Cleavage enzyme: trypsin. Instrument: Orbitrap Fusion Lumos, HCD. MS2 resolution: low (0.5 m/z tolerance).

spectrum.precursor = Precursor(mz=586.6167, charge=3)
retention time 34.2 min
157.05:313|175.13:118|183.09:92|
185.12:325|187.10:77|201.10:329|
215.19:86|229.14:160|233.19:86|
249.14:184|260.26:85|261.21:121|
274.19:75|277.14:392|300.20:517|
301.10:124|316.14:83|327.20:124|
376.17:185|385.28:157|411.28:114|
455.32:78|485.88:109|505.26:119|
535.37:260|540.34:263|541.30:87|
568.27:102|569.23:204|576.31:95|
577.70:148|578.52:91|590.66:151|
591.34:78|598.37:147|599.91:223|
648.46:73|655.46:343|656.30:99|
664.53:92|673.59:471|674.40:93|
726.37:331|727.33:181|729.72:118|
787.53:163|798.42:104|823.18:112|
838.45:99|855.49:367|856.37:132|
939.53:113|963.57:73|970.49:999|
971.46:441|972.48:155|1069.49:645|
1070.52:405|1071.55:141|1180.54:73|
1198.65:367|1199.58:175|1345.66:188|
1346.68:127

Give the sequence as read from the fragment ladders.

The precursor ion (m/z 586.6167, charge 3+) has a neutral mass of 1756.828 Da.

y ladder from the C-terminus, baseline water + proton = 19.018:
y1 175.13: +156.11 = R
y2 274.19: +99.06 = V
y3 411.28: +137.09 = H
y4 540.34: +129.06 = E
y5 655.46: +115.12 = D
y6 726.37: +70.91 = A
y7 855.49: +129.12 = E
y8 970.49: +115.00 = D
y9 1069.49: +99.00 = V
y10 1198.65: +129.16 = E
y11 1345.66: +147.01 = F
The whole peptide (MH+) lies 412.18 above the last y ion, matching unidentified residues

b ladder (N-terminus first), start = proton (1.007):
b2 185.12: +184.11 = a gap consistent with A + L/I, or P + S
b3 300.20: +115.08 = D

Across the two ladders, b 300.20 to the complement of y 1345.66: 112.98 = L/I

Together the steps give (184.11 Da)DLFEVDEADEHVR, with each open stretch written as its mass. L stands for leucine or isoleucine, which have the same mass.

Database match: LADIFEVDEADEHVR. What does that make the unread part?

- LA: calculated 184.121, observed 184.11
Calculated mass 1756.827 Da; observed 1756.828 Da.

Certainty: 0.99
Marked peaks: a2 or y1-H2O = 157.05 | y1 = 175.13 | b2 = 185.12 | y2 = 274.19 | b3 = 300.20 | a4 = 385.28 | y3 = 411.28 | y8^2 = 485.88 | y9^2 = 535.37 | y4 = 540.34 | y4 M+1 = 541.30 | y10^2 = 599.91 | y5 = 655.46 | y5 M+1 = 656.30 | y11-H2O^2 = 664.53 | y11^2 = 673.59 | y6 = 726.37 | y6 M+1 = 727.33 | y13^2 = 787.53 | y14^2 = 823.18 | y7-NH3 = 838.45 | y7 = 855.49 | y7 M+1 = 856.37 | y8 = 970.49 | y8 M+1 = 971.46 | y9 = 1069.49 | y9 M+1 = 1070.52 | y10-H2O = 1180.54 | y10 = 1198.65 | y10 M+1 = 1199.58 | y11 = 1345.66 | y11 M+1 = 1346.68